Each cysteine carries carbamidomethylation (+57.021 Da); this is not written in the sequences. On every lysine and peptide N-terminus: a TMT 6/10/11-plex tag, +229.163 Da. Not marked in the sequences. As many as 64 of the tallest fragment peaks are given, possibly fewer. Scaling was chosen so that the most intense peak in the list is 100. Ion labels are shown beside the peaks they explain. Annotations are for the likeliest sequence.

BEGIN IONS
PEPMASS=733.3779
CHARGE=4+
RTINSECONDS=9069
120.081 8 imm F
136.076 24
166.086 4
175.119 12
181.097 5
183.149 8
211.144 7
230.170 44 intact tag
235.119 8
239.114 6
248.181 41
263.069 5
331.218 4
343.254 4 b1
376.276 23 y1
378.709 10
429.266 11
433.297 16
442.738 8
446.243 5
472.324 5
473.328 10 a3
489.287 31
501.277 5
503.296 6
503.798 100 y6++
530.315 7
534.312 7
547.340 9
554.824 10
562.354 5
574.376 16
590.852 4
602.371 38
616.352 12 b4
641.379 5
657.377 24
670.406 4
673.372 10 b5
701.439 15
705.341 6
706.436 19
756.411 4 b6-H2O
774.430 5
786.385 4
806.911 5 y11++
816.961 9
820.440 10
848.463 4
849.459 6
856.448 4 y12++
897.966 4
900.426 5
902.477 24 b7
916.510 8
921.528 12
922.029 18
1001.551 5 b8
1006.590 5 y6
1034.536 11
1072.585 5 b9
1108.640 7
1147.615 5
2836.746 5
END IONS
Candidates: {"IGTDGTQVAM[+15.9949]VQFTDDPRTEFK": "99%"}
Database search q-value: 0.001
Source protein: Collagen alpha-1(XIV) chain (COL14A1, Q05707)
Location: 1065-1086

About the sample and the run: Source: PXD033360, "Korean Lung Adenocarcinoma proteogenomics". Source species: Homo sapiens. Sample conditions: material: lung tissue; clinical group: never-smoker lung adenocarcinoma without EGFR or ALK alteration; extract: tryptic peptides, high-pH reversed-phase fraction, global proteome; fraction: 11. For digestion, trypsin was used. Fragment spectra were generated by HCD and measured on Q Exactive.